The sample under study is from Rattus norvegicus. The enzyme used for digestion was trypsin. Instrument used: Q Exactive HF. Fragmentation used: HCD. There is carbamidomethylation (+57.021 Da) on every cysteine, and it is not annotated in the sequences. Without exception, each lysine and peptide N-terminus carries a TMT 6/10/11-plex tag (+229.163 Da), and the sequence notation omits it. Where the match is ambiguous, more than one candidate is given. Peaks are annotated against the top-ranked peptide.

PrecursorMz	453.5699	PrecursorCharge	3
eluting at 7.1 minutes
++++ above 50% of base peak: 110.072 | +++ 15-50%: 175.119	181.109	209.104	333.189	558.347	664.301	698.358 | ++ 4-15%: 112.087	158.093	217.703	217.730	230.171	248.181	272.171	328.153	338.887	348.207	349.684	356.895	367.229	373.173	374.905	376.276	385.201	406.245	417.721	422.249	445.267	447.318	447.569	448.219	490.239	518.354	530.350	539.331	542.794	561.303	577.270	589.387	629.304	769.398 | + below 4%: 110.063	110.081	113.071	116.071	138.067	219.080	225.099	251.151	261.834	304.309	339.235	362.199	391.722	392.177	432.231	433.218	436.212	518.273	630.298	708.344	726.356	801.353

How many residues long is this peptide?
A total of 13 residues.

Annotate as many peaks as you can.
175.119 → y1 +R
433.218 → y5
490.239 → y6 +G
577.270 → y7 +S
664.301 → y8 +S
801.353 → y9 +H
445.267 → b3 +GAS
558.347 → b4 +L
348.207 → b5 2+ +H
391.722 → b6 2+ +S
158.093 → y1-NH3
392.177 → y9-H2O 2+
530.350 → a4
447.569 → precursor-H2O 3+
110.072 → immonium H
112.087 → immonium R-NH3
230.171 → whole tag

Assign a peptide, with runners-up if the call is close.
1) GASLHSSGGSGGR (confident, 98%)

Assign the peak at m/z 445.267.
m/z 445.267 represents b3, namely the first 3 residues (GAS), charge 1+.